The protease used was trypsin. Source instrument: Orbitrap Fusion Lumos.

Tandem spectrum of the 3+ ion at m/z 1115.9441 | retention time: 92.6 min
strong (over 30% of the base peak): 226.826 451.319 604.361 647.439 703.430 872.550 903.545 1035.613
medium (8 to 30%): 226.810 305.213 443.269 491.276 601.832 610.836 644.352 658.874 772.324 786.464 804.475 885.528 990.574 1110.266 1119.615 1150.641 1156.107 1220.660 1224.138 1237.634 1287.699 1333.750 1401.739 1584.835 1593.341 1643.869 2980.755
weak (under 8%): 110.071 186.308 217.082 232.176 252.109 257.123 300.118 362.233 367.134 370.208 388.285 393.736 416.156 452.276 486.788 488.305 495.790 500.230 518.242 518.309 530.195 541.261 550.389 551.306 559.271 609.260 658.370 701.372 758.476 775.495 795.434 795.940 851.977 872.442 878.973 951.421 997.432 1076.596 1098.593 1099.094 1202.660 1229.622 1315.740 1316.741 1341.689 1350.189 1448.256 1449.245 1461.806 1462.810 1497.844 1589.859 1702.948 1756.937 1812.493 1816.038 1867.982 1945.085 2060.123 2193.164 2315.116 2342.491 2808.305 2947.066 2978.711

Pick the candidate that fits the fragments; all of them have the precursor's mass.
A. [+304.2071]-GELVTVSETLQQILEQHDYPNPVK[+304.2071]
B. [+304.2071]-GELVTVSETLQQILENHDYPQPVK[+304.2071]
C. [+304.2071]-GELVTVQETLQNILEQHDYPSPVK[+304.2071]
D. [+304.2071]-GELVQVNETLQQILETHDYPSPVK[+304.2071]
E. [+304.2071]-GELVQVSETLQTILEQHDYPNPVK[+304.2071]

The peptide is [+304.2071]-GELVTVSETLQQILENHDYPQPVK[+304.2071] (B).

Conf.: near certain, 99%
Fragment annotation: 110.071 [imm. H], 217.082 [int SE], 252.109 [int NH], 257.123 [int QQ], 305.213 [tag ion], 362.233 [b1], 367.134 [int NHD], 370.208 [int LQQ], 416.156 [int HDY], 451.319 [y1], 491.276 [b2], 518.309 [y6^2], 530.195 [int NHDY], 550.389 [y2], 604.361 [b3], 644.352 [y8^2], 647.439 [y3], 701.372 [y9^2], 703.430 [b4], 758.476 [y4-NH3], 775.495 [y4], 786.464 [b5-H2O], 804.475 [b5], 872.550 [y5], 878.973 [y12^2], 885.528 [b6-H2O], 903.545 [b6], 990.574 [b7], 1035.613 [y6], 1098.593 [b17^2], 1099.094 [b17^2 iso1], 1110.266 [precursor-NH3^3], 1119.615 [b8], 1150.641 [y7], 1156.107 [b18^2], 1202.660 [b9-H2O], 1220.660 [b9], 1237.634 [b19^2], 1287.699 [y8], 1315.740 [b10-H2O], 1316.741 [b10-H2O iso1], 1333.750 [b10], 1341.689 [b21-NH3^2], 1350.189 [b21^2], 1401.739 [y9], 1448.256 [b23^2], 1461.806 [b11], 1462.810 [b11 iso1], 1589.859 [b12], 1643.869 [y11], 1702.948 [b13], 1756.937 [y12], 1816.038 [b14], 1867.982 [y13-NH3], 1945.085 [b15]